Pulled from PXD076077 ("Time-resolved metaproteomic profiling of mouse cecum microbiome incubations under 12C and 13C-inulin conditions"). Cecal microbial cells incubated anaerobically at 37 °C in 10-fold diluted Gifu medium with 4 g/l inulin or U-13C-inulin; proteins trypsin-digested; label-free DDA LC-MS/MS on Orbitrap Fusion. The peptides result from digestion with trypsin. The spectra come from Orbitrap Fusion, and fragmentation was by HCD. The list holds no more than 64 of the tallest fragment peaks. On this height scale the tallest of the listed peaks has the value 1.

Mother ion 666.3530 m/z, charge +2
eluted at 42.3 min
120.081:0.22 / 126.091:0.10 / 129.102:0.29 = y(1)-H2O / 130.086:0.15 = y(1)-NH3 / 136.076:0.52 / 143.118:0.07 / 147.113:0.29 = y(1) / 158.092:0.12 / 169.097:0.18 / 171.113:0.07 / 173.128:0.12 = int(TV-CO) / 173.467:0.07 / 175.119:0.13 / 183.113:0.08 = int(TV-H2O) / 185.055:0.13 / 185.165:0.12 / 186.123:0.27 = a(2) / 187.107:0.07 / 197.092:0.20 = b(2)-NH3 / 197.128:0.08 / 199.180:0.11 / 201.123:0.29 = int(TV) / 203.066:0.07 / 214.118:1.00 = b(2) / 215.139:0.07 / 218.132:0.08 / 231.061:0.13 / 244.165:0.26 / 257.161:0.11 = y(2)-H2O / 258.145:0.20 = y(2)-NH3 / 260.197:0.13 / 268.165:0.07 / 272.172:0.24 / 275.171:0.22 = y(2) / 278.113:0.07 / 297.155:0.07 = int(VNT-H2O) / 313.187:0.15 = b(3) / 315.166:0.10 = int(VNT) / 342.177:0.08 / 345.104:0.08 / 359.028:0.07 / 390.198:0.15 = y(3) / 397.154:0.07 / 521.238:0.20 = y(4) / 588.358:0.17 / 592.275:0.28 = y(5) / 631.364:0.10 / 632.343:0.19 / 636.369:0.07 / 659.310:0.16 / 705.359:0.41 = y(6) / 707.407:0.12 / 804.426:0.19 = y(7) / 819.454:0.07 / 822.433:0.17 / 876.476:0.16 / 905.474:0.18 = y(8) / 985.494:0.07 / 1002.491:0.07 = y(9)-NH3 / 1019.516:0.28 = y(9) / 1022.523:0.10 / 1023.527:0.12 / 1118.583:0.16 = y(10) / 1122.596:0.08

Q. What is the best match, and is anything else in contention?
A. VNVNTVLAMDQK, probability 0.99

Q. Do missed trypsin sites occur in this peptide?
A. No, none.

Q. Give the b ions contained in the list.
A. b2 and b3.